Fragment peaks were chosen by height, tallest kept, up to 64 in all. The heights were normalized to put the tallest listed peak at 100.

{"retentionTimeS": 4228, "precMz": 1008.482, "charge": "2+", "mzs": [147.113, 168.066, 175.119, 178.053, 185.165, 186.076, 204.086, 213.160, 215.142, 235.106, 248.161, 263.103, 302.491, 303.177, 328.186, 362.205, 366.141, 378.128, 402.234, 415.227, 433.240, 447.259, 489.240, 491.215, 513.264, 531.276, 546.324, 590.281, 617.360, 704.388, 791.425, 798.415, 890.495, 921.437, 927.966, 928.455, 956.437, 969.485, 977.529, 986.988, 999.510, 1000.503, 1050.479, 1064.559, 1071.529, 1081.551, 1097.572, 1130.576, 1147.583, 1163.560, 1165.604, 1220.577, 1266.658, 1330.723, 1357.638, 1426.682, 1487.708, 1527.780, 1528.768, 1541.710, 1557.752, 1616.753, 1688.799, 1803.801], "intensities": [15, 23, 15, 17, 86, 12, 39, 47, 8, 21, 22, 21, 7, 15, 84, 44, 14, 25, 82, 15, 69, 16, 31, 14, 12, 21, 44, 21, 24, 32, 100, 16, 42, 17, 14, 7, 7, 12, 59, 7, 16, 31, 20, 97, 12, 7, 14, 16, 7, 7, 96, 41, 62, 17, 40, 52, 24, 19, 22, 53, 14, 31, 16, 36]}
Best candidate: VIDFN(deam)C(cam)TTSSVSSALANTK
Estimated confidence: secure, 99%
Close rivals: n/a
Modifications: deamidation on N5 and carbamidomethylation on C6
Molecular formula: C84H138N22O33S
Intensity explained: 61%
Cleavages seen: 17 of 18
Observed mass: 2014.949 Da
Residues the ladder does not order: V1-I2
Explained peaks: 147.113 y1, 248.161 y2, 362.205 y3, 433.240 y4, 546.324 y5, 617.360 y6, 704.388 y7, 791.425 y8, 890.495 y9, 977.529 y10, 1064.559 y11, 1165.604 y12, 1266.658 y13, 1426.682 y14, 1541.710 y15, 1803.801 y17, 213.160 b2, 328.186 b3, 590.281 b5, 415.227 y4-H2O, 185.165 a2, 235.106 internal-DF-CO, 263.103 internal-DF, 378.128 internal-DFN(deam), 491.215 internal-IDFN(deam)

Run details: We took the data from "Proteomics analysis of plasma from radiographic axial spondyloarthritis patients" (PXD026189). The sample was prepared from Homo sapiens. The sample: material: depleted plasma; treatment: adalimumab; clinical group: axial spondyloarthritis, non-responder. The digestion used trypsin. What were the spectra measured on? Q Exactive HF.